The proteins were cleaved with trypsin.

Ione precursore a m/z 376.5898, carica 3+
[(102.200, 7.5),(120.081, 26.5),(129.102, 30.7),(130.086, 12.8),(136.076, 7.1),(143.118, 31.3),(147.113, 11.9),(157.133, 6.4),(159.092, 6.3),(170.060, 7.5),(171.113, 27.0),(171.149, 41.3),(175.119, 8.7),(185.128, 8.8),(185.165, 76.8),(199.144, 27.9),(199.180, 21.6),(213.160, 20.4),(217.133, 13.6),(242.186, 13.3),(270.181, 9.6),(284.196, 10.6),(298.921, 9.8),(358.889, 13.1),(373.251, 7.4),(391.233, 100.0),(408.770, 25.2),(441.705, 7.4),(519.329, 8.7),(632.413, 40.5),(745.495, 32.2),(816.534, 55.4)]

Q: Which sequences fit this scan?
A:
1. LVVAIIKPFK: very strong, 99%

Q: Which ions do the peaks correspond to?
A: {"120.081": "Imm-F", "129.102": "y1-H2O", "130.086": "y1-NH3", "143.118": "int. VA-CO", "147.113": "y1", "157.133": "int. AI-CO", "171.113": "int. VA", "171.149": "int. VV-CO", "185.128": "int. AI", "185.165": "a2", "199.144": "int. VV", "213.160": "b2", "242.186": "int. IK", "270.181": "int. VVA", "284.196": "int. VAI", "373.251": "y6²⁺", "391.233": "y3", "408.770": "y7²⁺", "519.329": "y4", "632.413": "y5", "745.495": "y6", "816.534": "y7"}

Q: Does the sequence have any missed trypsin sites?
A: No missed cleavages.